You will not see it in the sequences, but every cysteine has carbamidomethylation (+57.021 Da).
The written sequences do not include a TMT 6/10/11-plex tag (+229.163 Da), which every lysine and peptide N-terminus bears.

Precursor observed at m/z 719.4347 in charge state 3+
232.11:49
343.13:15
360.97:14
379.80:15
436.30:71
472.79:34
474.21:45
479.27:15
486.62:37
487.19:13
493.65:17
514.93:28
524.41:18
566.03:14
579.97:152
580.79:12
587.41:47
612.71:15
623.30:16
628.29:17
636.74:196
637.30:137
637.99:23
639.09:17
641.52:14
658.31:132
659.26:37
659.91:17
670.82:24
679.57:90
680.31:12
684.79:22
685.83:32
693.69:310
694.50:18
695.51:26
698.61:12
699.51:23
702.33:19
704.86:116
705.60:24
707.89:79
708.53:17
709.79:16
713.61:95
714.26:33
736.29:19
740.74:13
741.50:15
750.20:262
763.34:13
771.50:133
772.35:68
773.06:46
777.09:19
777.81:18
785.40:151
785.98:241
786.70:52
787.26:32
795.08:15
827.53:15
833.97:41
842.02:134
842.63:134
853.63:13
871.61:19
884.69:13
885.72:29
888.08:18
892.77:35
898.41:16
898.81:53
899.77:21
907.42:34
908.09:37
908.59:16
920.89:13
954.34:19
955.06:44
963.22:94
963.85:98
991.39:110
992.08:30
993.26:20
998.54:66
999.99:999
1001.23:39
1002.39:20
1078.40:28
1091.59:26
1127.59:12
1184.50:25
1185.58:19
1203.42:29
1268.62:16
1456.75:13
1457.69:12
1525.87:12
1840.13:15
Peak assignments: {"693.69": "b9^2+", "750.20": "b10^2+", "636.74": "b8^2+", "579.97": "b7^2+", "785.40": "b11^2+", "842.02": "b12^2+", "771.50": "y7", "658.31": "y6", "991.39": "b15^2+", "713.61": "precursor-H2O^3+", "963.22": "b14^2+", "436.30": "b4^2+", "772.35": "y7 M+1", "998.54": "y9", "232.11": "y2", "587.41": "y5", "474.21": "y4", "659.26": "y6 M+1", "907.42": "y15^2+", "1184.50": "y11", "1185.58": "y11 M+1"}
Match: LKGNTGENLLALLEGR, 99%
Formula: C89[13C]8H168N24[15N]2O28
Monoisotopic mass: 2155.2730 Da
Share of listed intensity explained: 39%
Bond coverage: 11 of 15
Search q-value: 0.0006
Precursor neutral mass: 2155.282 Da
Residues the ladder does not order: K2-N4, G6-E7, L13-E14

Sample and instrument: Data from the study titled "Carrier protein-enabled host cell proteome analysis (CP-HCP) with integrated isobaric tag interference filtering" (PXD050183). Sample organism: Escherichia coli. Experimental condition: strain: DH5-alpha; material: cell lysate digest; medium: LB broth. Enzyme: trypsin. MS instrument: Orbitrap Fusion | fragmentation: CID. Fragment m/z values are accurate only to about 0.5.